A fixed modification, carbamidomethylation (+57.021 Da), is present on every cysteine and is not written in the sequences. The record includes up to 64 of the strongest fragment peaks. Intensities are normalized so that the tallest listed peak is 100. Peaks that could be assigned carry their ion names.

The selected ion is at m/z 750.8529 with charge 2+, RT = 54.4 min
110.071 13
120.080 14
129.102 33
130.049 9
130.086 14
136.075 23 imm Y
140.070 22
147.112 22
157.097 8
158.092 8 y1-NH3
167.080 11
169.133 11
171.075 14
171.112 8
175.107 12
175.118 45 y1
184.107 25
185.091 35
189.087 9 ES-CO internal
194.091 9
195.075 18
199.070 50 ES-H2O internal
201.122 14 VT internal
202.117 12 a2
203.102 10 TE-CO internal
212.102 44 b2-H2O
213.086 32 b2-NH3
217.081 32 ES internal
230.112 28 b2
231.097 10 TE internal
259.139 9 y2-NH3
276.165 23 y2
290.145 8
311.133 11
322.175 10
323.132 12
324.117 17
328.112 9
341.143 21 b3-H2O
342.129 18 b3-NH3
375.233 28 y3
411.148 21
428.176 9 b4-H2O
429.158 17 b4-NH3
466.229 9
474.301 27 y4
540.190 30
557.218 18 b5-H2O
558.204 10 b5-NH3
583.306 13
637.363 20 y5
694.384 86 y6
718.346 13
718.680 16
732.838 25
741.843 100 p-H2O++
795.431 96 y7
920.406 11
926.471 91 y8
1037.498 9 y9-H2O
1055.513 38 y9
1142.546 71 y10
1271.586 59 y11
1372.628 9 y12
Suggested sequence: QTESEMTGYVVTR
Reliability: 0.99
Modifications: none | Elemental formula: C62H101N17O24S | Calculated monoisotopic mass: 1499.6926 Da | Error: -0.9 ppm | Share of listed intensity explained: 69% | Backbone bonds with an ion: 12 of 12 | From protein: mitogen-activated protein kinase (zgc:171775, A0A671U8S3) | Species: Sparus aurata | Stretches of unproven order: none

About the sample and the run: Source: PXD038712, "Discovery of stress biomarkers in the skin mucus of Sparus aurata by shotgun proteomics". The origin of the sample is Sparus aurata. Sample details: material: skin mucus; treatment: hypoxia. The sample was digested using trypsin. Note that the instrument was Q Exactive.